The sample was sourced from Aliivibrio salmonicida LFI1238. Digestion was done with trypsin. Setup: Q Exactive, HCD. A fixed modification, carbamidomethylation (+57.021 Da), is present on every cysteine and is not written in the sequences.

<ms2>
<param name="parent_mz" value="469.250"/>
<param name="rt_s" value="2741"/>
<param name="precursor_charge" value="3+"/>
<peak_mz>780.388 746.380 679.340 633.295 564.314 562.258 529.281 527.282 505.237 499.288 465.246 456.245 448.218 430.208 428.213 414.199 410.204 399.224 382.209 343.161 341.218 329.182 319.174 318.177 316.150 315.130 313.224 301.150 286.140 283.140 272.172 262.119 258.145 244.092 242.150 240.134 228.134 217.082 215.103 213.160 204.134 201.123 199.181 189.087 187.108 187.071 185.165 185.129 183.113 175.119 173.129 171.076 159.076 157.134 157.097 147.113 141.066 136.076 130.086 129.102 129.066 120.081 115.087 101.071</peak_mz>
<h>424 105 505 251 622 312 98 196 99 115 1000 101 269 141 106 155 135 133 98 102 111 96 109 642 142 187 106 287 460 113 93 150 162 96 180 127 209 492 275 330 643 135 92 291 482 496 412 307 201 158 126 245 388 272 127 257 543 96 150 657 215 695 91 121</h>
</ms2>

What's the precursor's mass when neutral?
Neutral mass = 3 × (m/z − 1.00728) = 1404.728 Da.

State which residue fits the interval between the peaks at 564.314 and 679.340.
A residue mass of 115.027, that of aspartate (D), matches the observed gap of 115.026.

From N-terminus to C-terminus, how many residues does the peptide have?
14 amino acid residues.

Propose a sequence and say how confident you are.
ADVLAGVTDVFNGK
Conf.: 0.99

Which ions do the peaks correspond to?
101.071 internal AG-CO | 120.081 F immonium | 129.066 internal AG | 129.102 y1-H2O | 130.086 y1-NH3 | 147.113 y1 | 157.097 internal GV | 157.134 internal LA-CO | 159.076 a2 | 173.129 internal VT-CO | 183.113 internal VT-H2O | 185.129 internal LA | 185.165 internal VL-CO | 187.071 b2 | 187.108 y2-NH3 | 189.087 internal TD-CO | 201.123 internal VT | 204.134 y2 | 213.160 internal VL | 215.103 internal DV | 217.082 internal TD | 228.134 internal AGV | 242.150 internal LAG | 258.145 a3 | 262.119 internal FN | 286.140 b3 | 301.150 y3-NH3 | 316.150 internal VTD | 318.177 y3 | 329.182 internal AGVT | 341.218 internal VLAG | 399.224 b4 | 448.218 y4-NH3 | 465.246 y4 | 499.288 a6 | 527.282 b6 | 564.314 y5 | 679.340 y6 | 780.388 y7

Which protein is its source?
Peptidyl-prolyl cis-trans isomerase (fkpA, B6EPR0), residues 85 to 98.